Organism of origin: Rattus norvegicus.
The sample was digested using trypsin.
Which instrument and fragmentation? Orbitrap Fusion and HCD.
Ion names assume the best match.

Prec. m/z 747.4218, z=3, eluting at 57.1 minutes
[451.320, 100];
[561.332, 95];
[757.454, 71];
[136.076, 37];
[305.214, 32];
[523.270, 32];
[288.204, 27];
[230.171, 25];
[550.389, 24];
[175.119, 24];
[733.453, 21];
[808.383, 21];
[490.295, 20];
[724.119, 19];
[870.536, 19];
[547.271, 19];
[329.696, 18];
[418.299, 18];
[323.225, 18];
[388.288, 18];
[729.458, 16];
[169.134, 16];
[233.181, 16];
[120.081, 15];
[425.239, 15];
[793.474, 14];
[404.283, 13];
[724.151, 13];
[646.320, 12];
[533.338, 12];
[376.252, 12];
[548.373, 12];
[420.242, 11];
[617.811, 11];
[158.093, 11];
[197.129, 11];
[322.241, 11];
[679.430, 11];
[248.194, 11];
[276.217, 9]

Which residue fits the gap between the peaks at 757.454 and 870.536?
Subtraction gives 113.082, which matches the residue mass of leucine or isoleucine (L/I) (113.084).

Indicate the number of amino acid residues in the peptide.
It contains 15 residues.

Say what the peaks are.
451.320 [y1], 550.389 [y2], 679.430 [y3], 793.474 [y4], 490.295 [b2], 561.332 [b3], 757.454 [b5], 870.536 [b6], 533.338 [a3], 729.458 [a5], 169.134 [internal PV-CO], 197.129 [internal PV], 425.239 [internal PVID], 136.076 [imm(Y)], 305.214 [tag ion]

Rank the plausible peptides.
* [TMTpro]-GQAPVIDGELYNEVK[TMTpro] [0.99]